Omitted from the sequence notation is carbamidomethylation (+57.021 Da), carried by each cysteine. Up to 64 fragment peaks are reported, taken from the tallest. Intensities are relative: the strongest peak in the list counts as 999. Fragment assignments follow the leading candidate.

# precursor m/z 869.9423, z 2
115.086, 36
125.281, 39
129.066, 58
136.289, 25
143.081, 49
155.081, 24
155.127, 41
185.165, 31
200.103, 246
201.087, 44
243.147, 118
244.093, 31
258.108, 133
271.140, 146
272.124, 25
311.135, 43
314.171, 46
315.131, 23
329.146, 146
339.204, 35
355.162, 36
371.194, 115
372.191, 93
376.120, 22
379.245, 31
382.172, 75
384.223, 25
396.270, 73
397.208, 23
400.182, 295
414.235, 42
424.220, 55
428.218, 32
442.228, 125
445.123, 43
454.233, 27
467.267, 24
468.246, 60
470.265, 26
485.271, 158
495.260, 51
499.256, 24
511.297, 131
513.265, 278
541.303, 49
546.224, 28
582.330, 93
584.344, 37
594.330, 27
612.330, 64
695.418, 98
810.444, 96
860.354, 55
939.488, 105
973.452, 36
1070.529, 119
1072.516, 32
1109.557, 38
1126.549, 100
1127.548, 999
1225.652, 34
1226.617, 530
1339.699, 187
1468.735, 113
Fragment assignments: 115.09 is a2, 129.07 is AG internal, 143.08 is b2, 155.13 is y1, 200.10 is b3, 201.09 is AE internal, 243.15 is a4, 244.09 is DQ internal, 258.11 is GAE internal, 271.14 is b4, 314.17 is AEL internal, 315.13 is ADQ internal, 329.15 is AGAE internal, 371.19 is GAEL internal, 372.19 is a5, 376.12 is MED internal, 379.25 is y3-NH3, 382.17 is b5-H2O, 396.27 is y3, 400.18 is b5, 485.27 is a6, 495.26 is b6-H2O, 511.30 is y4, 513.27 is b6, 582.33 is y5, 594.33 is b7-H2O, 612.33 is b7, 695.42 is y6, 810.44 is y7, 939.49 is y8, 1070.53 is y9, 1127.55 is y10, 1226.62 is y11, 1339.70 is y12, 1468.74 is y13
Call: AAGAELVGMEDLADQIK[Label:13C(6)15N(2)] - 0.99
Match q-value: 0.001; From protein: Large ribosomal subunit protein uL1 (rplA, P0A7L2); Residues: 89-105; Protein's organism: Escherichia coli; Residues whose order the peaks leave open: Q15-I16

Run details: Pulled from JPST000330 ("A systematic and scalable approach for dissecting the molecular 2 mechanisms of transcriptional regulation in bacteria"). Species sampled: Escherichia coli. The proteins underwent trypsin digestion. Spectra were acquired by HCD fragmentation; the instrument was LTQ Orbitrap Elite.